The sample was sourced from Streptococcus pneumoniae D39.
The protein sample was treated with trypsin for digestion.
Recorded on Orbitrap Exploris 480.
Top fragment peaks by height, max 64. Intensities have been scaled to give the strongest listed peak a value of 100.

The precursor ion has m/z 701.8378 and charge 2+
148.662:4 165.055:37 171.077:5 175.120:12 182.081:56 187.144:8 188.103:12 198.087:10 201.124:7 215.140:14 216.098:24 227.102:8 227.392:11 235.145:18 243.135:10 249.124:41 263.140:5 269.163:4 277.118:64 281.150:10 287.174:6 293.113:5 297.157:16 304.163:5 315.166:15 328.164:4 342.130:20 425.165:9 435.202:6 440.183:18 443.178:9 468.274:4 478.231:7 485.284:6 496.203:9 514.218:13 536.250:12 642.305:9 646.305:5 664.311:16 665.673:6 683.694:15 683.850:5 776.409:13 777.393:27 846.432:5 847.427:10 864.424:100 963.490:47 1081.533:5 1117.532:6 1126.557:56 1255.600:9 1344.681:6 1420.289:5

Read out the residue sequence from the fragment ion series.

The precursor has m/z 701.8378 and charge 2+, which gives a neutral mass of 1401.661 Da.

Series: y; read from: C-terminus; start: water plus a proton (19.018):
y1 175.120: +156.102 = R
y2 304.163: +129.043 = E
y3 435.202: +131.039 = M
y4 536.250: +101.048 = T
y5 664.311: +128.061 = Q
y6 777.393: +113.082 = L/I
y7 864.424: +87.031 = S
y8 963.490: +99.066 = V
y9 1126.557: +163.067 = Y
y10 1255.600: +129.043 = E
What is left from the last y ion to MH+: 147.07 = F

b series | from N-terminus | start H+ (1.007):
b2 277.118: +276.111 = perhaps E + F (order unknown)
b3 440.183: +163.065 = Y

The peptide comes out as FEYVSLQTMER, calculated mass 1401.660 Da. Note that the steps do not separate L from I.

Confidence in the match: 99%
Fragment assignments: 864.424 [y7] | 277.118 [b2] | 1126.557 [y9] | 963.490 [y8] | 249.124 [a2] | 777.393 [y6] | 440.183 [b3] | 235.145 [internal YV-CO] | 664.311 [y5] | 175.120 [y1] | 536.250 [y4] | 1255.600 [y10] | 201.124 [internal SL] | 435.202 [y3] | 293.113 [internal EY] | 263.140 [internal YV] | 304.163 [y2]